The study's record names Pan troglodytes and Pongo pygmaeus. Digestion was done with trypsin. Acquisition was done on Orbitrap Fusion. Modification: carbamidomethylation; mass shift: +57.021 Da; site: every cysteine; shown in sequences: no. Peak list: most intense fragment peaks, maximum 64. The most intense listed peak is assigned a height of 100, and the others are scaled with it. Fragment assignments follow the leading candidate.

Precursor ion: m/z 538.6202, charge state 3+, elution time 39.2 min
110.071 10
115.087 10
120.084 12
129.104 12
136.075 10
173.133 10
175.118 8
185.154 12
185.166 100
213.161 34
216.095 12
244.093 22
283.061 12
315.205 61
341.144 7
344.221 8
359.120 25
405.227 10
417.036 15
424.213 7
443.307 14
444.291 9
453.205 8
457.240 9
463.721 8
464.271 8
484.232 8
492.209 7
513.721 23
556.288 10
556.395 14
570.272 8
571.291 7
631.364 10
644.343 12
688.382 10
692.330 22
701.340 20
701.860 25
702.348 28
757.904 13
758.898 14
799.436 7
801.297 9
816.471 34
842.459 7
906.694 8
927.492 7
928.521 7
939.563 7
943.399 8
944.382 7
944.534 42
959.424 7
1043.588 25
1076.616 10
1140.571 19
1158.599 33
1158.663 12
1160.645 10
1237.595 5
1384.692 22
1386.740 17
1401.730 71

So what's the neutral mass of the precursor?
The m/z less the proton mass (1.00728), all multiplied by 3, is 1612.839 Da.

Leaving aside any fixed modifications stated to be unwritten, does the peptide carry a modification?
No.

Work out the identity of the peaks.
315.205 y3, 443.307 y4, 556.395 y5, 344.221 y6^2, 816.471 y7, 944.534 y8, 1043.588 y9, 1158.599 y10, 644.343 y11^2, 1401.730 y12, 757.904 y13^2, 213.161 b2, 129.104 y1-H2O, 799.436 y7-NH3, 927.492 y8-NH3, 571.291 y10-NH3^2, 1384.692 y12-NH3, 185.166 a2, 244.093 int NE, 359.120 int NED

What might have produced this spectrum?
* VLNEDVQEMLKPAK (0.99)

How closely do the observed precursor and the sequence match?
-6.6 ppm, based on a calculated m/z of 538.6238.